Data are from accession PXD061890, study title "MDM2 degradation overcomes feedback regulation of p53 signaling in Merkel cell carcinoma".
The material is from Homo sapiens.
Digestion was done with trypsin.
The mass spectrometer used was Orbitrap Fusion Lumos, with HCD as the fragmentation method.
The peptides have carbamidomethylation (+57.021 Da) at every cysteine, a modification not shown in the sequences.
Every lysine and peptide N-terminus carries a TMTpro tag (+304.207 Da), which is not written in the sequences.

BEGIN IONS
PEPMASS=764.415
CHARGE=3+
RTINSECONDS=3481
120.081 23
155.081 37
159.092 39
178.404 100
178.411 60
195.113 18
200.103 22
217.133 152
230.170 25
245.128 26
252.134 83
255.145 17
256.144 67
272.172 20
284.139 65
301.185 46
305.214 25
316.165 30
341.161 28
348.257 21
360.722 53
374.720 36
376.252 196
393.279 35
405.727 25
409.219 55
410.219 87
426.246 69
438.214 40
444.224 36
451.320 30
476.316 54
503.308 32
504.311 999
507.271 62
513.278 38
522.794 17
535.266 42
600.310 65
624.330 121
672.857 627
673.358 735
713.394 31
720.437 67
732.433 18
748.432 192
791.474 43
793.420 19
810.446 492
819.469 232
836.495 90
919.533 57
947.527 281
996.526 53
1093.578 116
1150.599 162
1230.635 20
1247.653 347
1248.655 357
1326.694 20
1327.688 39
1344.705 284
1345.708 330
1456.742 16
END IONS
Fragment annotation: F immonium 120.081, PG internal 155.081, W immonium 159.092, PP internal 195.113, AQ internal 200.103, PF-CO internal 217.133, PF internal 245.128, PPG internal 252.134, y2-NH3 255.145, PW-CO internal 256.144, y2 272.172, PW internal 284.139, tag ion 305.214, PFA internal 316.165, GPW internal 341.161, a1 348.257, b1 376.252, y8++ 405.727, y4-NH3 409.219, y4 426.246, PGPW internal 438.214, QPFA internal 444.224, a2 476.316, b2 504.311, y5 513.278, PPGPW internal 535.266, y6 600.310, y12++ 624.330, y13++ 672.857, y13++ isotope 673.358, y7 713.394, a4 720.437, b4 748.432, a5 791.474, y8-NH3 793.420, y8 810.446, b5 819.469, a6 919.533, b6 947.527, y9 996.526, y10 1093.578, y11 1150.599, y12-NH3 1230.635, y12 1247.653, y12 isotope 1248.655, y13-H2O 1326.694, y13-NH3 1327.688, y13 1344.705, y13 isotope 1345.708
Best candidate: AQPFAQPPGPWPLSSPGPR (99%)
Molecular formula: C101[13C]7H160N26[15N]2O27
Theoretical neutral mass: 2290.2183 Da
From protein: MAPK regulated corepressor interacting protein 2 (MCRIP2, Q9BUT9)
Protein positions: 47-65
Measured neutral mass: 2290.223 Da
Stretches of unproven order: P3-F4, P16-G17, P18-R19